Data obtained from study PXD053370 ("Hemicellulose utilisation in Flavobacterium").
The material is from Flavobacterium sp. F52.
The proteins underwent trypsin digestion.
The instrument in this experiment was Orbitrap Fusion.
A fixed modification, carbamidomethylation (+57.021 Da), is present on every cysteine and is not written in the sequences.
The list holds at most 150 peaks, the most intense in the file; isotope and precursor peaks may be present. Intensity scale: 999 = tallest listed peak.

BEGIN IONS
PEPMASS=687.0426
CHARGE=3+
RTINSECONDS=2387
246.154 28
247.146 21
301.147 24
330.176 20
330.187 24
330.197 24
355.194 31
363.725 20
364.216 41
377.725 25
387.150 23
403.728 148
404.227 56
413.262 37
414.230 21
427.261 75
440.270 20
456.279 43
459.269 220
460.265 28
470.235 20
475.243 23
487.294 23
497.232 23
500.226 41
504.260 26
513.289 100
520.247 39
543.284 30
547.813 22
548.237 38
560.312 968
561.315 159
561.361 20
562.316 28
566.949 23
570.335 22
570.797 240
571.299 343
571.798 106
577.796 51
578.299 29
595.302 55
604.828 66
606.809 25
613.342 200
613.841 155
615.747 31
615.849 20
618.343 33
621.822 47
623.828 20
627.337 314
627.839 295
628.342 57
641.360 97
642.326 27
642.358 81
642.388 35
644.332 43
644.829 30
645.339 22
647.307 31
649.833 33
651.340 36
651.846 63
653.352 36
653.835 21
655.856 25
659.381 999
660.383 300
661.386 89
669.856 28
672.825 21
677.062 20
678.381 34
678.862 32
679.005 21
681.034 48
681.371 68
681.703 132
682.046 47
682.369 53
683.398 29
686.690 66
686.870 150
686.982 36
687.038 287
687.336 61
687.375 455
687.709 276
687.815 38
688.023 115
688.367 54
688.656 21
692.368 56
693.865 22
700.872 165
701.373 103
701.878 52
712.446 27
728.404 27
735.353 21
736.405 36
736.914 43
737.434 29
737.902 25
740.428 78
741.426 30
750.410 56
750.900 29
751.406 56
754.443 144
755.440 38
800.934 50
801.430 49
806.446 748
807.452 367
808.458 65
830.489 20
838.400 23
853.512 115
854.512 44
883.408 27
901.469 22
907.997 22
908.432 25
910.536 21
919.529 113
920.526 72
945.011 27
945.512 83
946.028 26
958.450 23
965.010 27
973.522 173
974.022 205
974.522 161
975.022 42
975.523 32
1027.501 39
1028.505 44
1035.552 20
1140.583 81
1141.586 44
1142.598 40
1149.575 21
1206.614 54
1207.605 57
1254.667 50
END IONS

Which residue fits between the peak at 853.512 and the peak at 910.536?
Observed difference: 57.024. Matching residue: glycine (G). Residue mass: 57.021.

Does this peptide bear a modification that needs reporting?
No.

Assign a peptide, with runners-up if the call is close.
1. IGDKVQLVGDDLFVTNVAR	almost certain

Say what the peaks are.
ion	m/z
y2	246.154
y4	459.269
y5	560.312
y6	659.381
y6++	330.197
y7	806.446
y7++	403.728
y8	919.529
y8++	460.265
y10	1149.575
y11	1206.614
y12++	653.352
y17++	945.011
y18++	973.522
b4	414.230
b6	641.360
b7	754.443
b7++	377.725
b8	853.512
b8++	427.261
b9	910.536
b10++	513.289
b11	1140.583
b11++	570.797
b12++	627.337
b13++	700.872
b14++	750.410
b15++	800.934
y5-NH3	543.284
y11-NH3++	595.302
y12-H2O++	644.332
y18-NH3++	965.010
b7-NH3	737.434
b12-H2O++	618.343
b13-NH3++	692.368
precursor-H2O+++	681.034
precursor-NH3+++	681.371
precursor+++	687.038
int FV	247.146
int VGDD	387.150
y7++ M+1	404.227
y5 M+1	561.315
y5 M+2	562.316
b12++ M+1	627.839
b12++ M+2	628.342
b6 M+1	642.358
y12-H2O++ M+1	644.829
y6 M+1	660.383
y6 M+2	661.386
precursor-NH3+++ M+1	681.703
precursor+++ M+1	687.375
precursor+++ M+2	687.709
b13++ M+1	701.373
b13++ M+2	701.878
b7 M+1	755.440
b15++ M+1	801.430
y7 M+1	807.452
y7 M+2	808.458
b8 M+1	854.512
y8 M+1	920.526
y18++ M+1	974.022
y18++ M+2	974.522
y18++ M+3	975.022
b11 M+1	1141.586
b11 M+2	1142.598